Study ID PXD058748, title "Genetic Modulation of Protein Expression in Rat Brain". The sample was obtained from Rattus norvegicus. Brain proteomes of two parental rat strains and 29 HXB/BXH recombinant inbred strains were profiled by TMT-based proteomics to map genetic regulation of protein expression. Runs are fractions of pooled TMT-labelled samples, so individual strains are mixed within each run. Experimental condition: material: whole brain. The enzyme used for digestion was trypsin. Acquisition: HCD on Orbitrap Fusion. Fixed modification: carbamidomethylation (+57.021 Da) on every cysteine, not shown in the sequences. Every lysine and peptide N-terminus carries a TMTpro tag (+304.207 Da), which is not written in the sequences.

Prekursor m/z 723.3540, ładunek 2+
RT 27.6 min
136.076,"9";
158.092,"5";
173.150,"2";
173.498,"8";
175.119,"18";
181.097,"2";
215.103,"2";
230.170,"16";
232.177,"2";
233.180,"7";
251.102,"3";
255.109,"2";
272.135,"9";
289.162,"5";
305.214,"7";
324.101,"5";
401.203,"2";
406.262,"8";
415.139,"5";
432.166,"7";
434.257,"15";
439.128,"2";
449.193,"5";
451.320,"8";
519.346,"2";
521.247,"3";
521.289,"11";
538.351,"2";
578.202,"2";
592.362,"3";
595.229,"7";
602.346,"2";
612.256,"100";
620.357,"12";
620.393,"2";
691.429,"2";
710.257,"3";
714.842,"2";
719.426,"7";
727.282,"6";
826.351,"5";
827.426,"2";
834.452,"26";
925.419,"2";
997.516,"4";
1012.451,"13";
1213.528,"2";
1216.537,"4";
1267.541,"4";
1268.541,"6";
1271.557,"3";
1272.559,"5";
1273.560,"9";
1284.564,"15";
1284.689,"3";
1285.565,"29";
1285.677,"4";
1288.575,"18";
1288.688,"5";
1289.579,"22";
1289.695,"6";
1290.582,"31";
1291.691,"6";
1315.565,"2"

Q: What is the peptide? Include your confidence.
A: ESVVDYCNR - 0.99

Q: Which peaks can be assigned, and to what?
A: {"175.119": "y1 +R", "289.162": "y2 +N", "449.193": "y3 +C", "612.256": "y4 +Y", "727.282": "y5 +D", "826.351": "y6 +V", "925.419": "y7 +V", "1012.451": "y8 +S", "434.257": "b1 +E", "521.289": "b2 +S", "620.357": "b3 +V", "719.426": "b4 +V", "834.452": "b5 +D", "997.516": "b6 +Y", "158.092": "y1-NH3", "272.135": "y2-NH3", "432.166": "y3-NH3", "595.229": "y4-NH3", "710.257": "y5-NH3", "602.346": "b3-H2O", "406.262": "a1", "592.362": "a3", "691.429": "a4", "714.842": "prec-NH3^2", "215.103": "internal VD", "324.101": "internal YC", "401.203": "internal SVVD", "439.128": "internal DYC", "136.076": "Imm-Y", "305.214": "tag ion"}

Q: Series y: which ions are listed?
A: y1, y2, y3, y4, y5, y6, y7 and y8.